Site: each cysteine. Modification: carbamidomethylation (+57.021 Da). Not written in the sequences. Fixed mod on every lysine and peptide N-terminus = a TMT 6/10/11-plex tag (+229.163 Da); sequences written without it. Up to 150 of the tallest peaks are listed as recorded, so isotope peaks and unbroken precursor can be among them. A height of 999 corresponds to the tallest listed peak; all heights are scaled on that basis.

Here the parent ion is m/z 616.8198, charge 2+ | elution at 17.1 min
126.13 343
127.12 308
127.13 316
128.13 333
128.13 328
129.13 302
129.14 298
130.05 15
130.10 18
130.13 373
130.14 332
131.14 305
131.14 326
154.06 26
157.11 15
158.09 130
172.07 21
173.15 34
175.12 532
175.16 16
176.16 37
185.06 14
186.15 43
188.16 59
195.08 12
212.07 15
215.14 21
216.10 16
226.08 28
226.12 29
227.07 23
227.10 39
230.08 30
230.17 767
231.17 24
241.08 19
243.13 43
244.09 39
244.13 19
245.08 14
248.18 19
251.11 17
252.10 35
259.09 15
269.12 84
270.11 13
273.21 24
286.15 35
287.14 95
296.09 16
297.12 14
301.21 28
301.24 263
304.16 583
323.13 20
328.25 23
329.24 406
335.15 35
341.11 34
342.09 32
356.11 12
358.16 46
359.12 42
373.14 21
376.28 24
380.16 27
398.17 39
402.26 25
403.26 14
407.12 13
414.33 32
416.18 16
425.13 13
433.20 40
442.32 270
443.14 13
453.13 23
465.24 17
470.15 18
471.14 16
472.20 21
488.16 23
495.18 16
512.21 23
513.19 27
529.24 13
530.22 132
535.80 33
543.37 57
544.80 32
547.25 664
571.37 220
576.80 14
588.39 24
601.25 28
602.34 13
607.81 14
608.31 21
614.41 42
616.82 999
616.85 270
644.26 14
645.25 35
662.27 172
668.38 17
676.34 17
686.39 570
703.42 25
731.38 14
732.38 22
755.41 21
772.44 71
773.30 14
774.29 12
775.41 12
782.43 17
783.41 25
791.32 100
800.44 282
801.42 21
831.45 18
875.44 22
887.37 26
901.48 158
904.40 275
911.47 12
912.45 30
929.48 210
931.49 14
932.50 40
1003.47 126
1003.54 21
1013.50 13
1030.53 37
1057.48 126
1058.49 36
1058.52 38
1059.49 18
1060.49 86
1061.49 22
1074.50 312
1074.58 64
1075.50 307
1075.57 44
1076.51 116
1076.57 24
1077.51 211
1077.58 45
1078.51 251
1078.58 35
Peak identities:
175.12 y(1)
304.16 y(2)
433.20 y(3)
547.25 y(4)
662.27 y(5)
791.32 y(6)
904.40 y(7)
329.24 b(1)
442.32 b(2)
571.37 b(3)
686.39 b(4)
800.44 b(5)
929.48 b(6)
1058.52 b(7)
157.11 y(1)-H2O
158.09 y(1)-NH3
286.15 y(2)-H2O
287.14 y(2)-NH3
416.18 y(3)-NH3
529.24 y(4)-H2O
530.22 y(4)-NH3
644.26 y(5)-H2O
645.25 y(5)-NH3
773.30 y(6)-H2O
774.29 y(6)-NH3
887.37 y(7)-NH3
668.38 b(4)-H2O
782.43 b(5)-H2O
783.41 b(5)-NH3
911.47 b(6)-H2O
912.45 b(6)-NH3
301.24 a(1)
414.33 a(2)
543.37 a(3)
772.44 a(5)
901.48 a(6)
1030.53 a(7)
607.81 precursor-H2O^2
608.31 precursor-NH3^2
616.82 precursor^2
215.14 int. LE-CO
216.10 int. NE-CO
226.08 int. NE-H2O
227.07 int. ED-H2O
230.08 int. DN
241.08 int. EE-H2O
243.13 int. LE
244.09 int. NE
245.08 int. ED
259.09 int. EE
341.11 int. EDN-H2O
358.16 int. LED
359.12 int. EDN
373.14 int. NEE
472.20 int. LEDN
488.16 int. EDNE
230.17 tag ion
126.13 tag reporter
127.12 tag reporter
127.13 tag reporter
128.13 tag reporter
128.13 tag reporter
129.13 tag reporter
129.14 tag reporter
130.13 tag reporter
130.14 tag reporter
131.14 tag reporter
131.14 tag reporter
231.17 tag ion isotope
Best hit: VLEDNEER (almost certain)
Calculated monoisotopic mass: 1231.6247 Da; Error: +0.3 ppm; Matched intensity: 76%; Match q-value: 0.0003; Protein: Glutamate decarboxylase 2 (Gad2, Q05683); Species: Rattus norvegicus; Neutral mass: 1231.625 Da; Order not fixed by the main ion series: none

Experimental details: Source organism: Rattus norvegicus. Proteolysis: trypsin. Run on Orbitrap Fusion, fragmented with HCD.